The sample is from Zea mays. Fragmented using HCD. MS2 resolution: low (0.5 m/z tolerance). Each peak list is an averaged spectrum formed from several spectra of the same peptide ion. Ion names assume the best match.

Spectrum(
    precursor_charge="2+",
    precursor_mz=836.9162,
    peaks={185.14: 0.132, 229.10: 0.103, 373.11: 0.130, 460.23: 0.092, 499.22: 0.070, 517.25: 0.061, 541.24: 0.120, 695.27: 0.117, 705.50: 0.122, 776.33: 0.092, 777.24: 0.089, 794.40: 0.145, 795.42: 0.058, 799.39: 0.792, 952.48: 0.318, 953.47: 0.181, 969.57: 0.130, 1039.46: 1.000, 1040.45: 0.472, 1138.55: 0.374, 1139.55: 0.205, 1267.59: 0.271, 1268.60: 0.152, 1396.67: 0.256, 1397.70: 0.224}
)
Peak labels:
229.10	y2-NH3
517.25	b4-H2O
705.50	y6
952.48	y8
953.47	y8 M+1
1039.46	y9
1040.45	y9 M+1
1138.55	y10
1139.55	y10 M+1
1267.59	y11
1268.60	y11 M+1
1396.67	y12
1397.70	y12 M+1
Candidates, best first:
* YLEEVSSC[Carbamidomethyl]NVFVVK: 0.90
Mods: carbamidomethylation on C8 | Calculated monoisotopic mass: 1671.8178 Da | Backbone bonds with an ion: 6 of 13 | Residues the ladder does not order: Y1-L2, S7-C8, N9-K14